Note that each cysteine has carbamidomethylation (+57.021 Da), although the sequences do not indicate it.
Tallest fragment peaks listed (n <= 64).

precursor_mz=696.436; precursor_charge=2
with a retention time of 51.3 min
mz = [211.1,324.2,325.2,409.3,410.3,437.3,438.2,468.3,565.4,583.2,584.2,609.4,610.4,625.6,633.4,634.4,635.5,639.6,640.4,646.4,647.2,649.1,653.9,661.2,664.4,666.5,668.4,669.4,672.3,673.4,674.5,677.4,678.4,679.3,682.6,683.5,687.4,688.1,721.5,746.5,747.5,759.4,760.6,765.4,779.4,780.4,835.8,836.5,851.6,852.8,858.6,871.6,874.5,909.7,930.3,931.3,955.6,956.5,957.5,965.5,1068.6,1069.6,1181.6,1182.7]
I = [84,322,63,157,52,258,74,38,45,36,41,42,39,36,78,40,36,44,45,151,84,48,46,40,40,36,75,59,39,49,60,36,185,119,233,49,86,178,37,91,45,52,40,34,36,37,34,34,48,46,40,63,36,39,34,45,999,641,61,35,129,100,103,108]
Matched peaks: y10 = 955.6, y10 13C = 956.5, b3 = 324.2, b4 = 437.3, a4 = 409.3, y7 = 646.4, y11 = 1068.6, y12 = 1181.6, y11 13C = 1069.6, b7 = 746.5, prec-H2O^2 = 687.4, b2 = 211.1, y7 13C = 647.2, b6 = 633.4, b4 13C = 438.2, y8 = 759.4, b7 13C = 747.5, y9 = 858.6, b6 13C = 634.4, b9 = 874.5
Top candidate: PLLLPVLGAGSLNK
Confidence: 0.99
Mods: none
Theoretical neutral mass: 1390.8548 Da
Bond coverage: 7 of 13
Neutral mass: 1390.857 Da
Specificity: one end was not made by the enzyme

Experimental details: Recorded for this sample: run type: standard; material: synthetic tryptic peptide pool. The instrument in this experiment was Orbitrap Fusion ETD; ions were fragmented by CID. Low-resolution MS/MS; allow 0.5 m/z on fragment masses. Origin: chemical peptide synthesis.